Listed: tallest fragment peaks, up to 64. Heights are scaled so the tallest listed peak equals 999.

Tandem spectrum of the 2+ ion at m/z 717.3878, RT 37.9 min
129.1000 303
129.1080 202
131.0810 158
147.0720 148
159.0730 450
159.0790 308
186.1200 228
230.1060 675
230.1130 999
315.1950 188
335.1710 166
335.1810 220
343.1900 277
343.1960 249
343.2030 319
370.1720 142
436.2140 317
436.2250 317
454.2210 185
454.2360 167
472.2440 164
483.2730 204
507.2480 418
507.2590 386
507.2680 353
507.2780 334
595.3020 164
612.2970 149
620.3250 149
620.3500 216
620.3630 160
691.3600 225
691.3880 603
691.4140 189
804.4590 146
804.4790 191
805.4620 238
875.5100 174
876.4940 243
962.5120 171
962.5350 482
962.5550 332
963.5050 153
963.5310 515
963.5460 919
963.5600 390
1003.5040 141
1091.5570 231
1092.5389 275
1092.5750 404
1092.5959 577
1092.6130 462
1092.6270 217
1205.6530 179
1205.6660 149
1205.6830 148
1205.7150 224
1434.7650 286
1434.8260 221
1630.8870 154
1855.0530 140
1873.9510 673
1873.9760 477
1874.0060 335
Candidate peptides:
#1 TGALESAIAIATGKM - 0.99
Elemental formula: C61H108N16O21S
Monoisotopic mass: 1432.7596 Da
Mass error: +1.0 ppm
Matched intensity: 29%
Cleavages seen: 11 of 14
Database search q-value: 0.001
Taxon: Homo sapiens
Order taken from the database: T1-G2, G13-M15
Ions assigned: a2 at 131.0810 | b2 at 159.0790 | b3 at 230.1130 | y3 at 335.1710 | b4 at 343.1960 | y4 at 436.2250 | b5-H2O at 454.2360 | b5 at 472.2440 | y5 at 507.2590 | b7-H2O at 612.2970 | y6 at 620.3500 | y7 at 691.3880 | y8 at 804.4590 | y9 at 875.5100 | y10 at 962.5350 | y10 M+1 at 963.5310 | y11 at 1091.5570

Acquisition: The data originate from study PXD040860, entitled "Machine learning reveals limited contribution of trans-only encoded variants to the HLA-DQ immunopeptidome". The sample under study is from Homo sapiens. Conditions of this sample: run type: fraction series; strain: IHW09052; material: HLA-homozygous B lymphoblastoid cells; medium: RPMI with 15% fetal bovine serum and sodium pyruvate; extract: HLA-DQ-bound peptides (SPVL3 antibody affinity eluate); fraction: RP-HPLC fraction 26. No enzymatic digestion preceded the measurement of these peptides. MS/MS acquired on TripleTOF 5600.